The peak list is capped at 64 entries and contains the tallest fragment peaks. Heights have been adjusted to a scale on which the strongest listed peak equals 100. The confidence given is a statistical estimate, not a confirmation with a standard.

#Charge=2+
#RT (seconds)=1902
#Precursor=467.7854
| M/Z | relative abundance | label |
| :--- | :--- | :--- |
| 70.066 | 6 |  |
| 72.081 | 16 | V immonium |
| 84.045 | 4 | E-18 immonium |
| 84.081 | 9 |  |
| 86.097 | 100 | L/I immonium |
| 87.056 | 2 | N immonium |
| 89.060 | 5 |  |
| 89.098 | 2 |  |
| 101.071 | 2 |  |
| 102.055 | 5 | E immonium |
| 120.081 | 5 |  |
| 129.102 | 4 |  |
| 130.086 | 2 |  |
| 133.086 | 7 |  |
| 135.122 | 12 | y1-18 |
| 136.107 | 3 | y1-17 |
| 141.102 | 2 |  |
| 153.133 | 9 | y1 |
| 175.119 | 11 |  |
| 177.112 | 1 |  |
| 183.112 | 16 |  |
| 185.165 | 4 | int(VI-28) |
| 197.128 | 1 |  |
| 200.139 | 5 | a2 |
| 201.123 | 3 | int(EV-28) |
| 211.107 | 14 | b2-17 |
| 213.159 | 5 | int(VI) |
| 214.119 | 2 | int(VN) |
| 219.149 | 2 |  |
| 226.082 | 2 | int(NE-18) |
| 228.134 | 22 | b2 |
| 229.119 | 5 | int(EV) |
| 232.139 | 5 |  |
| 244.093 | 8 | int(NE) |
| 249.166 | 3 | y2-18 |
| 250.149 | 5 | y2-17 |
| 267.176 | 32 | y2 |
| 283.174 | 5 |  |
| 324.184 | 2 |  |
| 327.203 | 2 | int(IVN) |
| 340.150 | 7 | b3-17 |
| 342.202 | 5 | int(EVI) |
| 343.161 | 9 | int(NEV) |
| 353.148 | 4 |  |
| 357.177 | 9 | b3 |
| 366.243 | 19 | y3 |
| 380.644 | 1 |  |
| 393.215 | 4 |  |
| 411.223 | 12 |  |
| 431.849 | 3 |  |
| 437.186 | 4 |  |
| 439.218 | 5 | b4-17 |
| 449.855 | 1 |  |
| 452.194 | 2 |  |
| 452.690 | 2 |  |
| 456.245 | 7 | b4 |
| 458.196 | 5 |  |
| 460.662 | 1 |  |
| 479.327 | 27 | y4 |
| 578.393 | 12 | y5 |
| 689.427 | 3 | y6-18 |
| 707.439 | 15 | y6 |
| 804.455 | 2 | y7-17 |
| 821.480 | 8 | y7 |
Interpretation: LNEVIVNK[Label:13C(6)]
Confidence: very high, 99%
PTMs: a heavy SILAC label on K8
Chemical formula: C35[13C]6H73N11O13
Precursor mass error: -3.0 ppm
Explained intensity: 76%
Bonds covered: 7 of 7
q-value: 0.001
Precursor neutral mass: 933.556 Da
Order not shown by the fragments: none

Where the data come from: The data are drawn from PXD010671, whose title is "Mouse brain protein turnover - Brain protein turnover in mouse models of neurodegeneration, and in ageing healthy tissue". The sample under study is from Mus musculus. Conditions of this sample: medium: heavy lysine (13C6-lysine) diet. Digestion was done with trypsin. Fragmentation: HCD; instrument: Q Exactive.